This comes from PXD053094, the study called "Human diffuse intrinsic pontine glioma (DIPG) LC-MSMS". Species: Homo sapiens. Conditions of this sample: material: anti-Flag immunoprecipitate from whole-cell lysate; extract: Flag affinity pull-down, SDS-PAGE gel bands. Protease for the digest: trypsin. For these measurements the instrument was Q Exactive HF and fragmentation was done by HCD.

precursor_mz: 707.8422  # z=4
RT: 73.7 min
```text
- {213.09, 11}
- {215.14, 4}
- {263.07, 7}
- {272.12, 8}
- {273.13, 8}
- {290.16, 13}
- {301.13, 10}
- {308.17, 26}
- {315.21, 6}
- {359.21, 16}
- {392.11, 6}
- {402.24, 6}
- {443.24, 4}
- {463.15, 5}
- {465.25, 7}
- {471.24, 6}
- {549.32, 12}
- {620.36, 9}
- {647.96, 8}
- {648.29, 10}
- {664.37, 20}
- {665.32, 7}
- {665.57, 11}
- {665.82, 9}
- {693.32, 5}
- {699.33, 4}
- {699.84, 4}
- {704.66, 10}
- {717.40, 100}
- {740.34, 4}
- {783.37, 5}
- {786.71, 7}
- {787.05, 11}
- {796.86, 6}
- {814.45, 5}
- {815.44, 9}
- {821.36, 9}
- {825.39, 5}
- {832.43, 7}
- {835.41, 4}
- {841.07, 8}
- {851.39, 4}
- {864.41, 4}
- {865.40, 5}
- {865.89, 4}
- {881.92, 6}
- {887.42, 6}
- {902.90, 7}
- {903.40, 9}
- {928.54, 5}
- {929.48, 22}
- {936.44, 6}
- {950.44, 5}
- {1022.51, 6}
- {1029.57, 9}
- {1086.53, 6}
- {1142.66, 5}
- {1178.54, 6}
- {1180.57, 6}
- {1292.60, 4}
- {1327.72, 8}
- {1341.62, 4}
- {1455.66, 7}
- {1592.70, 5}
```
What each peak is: y4 at 402.24 | y5 +F at 549.32 | y6 +A at 620.36 | y7 +P at 717.40 | y7++ at 359.21 | y8 +D at 832.43 | y9 +P at 929.48 | y9++ at 465.25 | y11 +NH at 1180.57 | y15++ at 865.40 | y19++ at 1086.53 | y20+++ +W at 786.71 | y21+++ +Y at 841.07 | y22++++ +H at 665.32 | b3 +GIH at 308.17 | b4 +Y at 471.24 | b14++ at 881.92 | b15++ +H at 950.44 | b17+++ +PD at 704.66 | b3-H2O at 290.16 | a4 at 443.24 | internal-PD at 213.09 | internal-LT at 215.14 | internal-HY-CO at 273.13 | internal-HY at 301.13 | y22++++ isotope at 665.57 | y22++++ 2nd isotope at 665.82 | y20+++ isotope at 787.05
Shortlist:
* GIHYWELTVDRYDNHPDPAFGVAR [99%]
Mods: none
Formula: C129H182N36O37
Calculated monoisotopic mass: 2827.3467 Da
Precursor mass error: -2.5 ppm
Explained intensity: 61%
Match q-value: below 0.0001
Protein: E3 ubiquitin-protein ligase TRIM9 (TRIM9, Q9C026)
Residues: 577-600
Observed mass: 2827.340 Da